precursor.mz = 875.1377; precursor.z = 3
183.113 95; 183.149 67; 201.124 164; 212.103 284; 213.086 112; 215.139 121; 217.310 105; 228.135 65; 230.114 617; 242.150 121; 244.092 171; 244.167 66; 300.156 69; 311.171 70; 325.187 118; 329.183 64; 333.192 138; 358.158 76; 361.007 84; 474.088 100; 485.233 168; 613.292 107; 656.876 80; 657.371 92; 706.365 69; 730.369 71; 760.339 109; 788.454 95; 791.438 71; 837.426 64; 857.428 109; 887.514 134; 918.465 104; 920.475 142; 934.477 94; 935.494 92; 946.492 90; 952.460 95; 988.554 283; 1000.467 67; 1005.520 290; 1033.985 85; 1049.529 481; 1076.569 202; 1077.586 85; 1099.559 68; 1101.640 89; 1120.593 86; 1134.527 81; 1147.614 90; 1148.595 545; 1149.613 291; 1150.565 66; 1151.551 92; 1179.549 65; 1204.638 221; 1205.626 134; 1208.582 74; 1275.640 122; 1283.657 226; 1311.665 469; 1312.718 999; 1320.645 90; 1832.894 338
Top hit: RLLSSSFEEVYPNLTVDIQTAIK [probable]
Modified residues: none
Molecular formula: C118H191N29O38
Mass error: +0.3 ppm
Matched intensity: 31%
Bonds covered: 9 of 22
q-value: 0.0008
Protein's organism: Danio rerio
Stretches of unproven order: R1-F7, P12-N13, D17-K23
Peak annotations:
- int NLT-H2O, 311.171
- int PNL, 325.187
- int NLT, 329.183
- int EEV, 358.158
- y12^2, 656.876
- y7, 788.454
- b7, 791.438
- y8, 887.514
- b16^2, 918.465
- b8, 920.475
- y9, 988.554
- b9, 1049.529
- y10, 1101.640
- a10, 1120.593
- b10, 1148.595
- a11, 1283.657
- b11, 1311.665

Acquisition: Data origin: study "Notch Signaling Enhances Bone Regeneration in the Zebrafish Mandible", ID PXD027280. The analysed material came from Danio rerio. Conditions of this sample: material: regenerating mandible tissue. The protease here was trypsin. Instrument for these spectra: Q Exactive HF. Peaks come from MaxQuant's processed lists, in which most multiply charged fragments are given as 1+.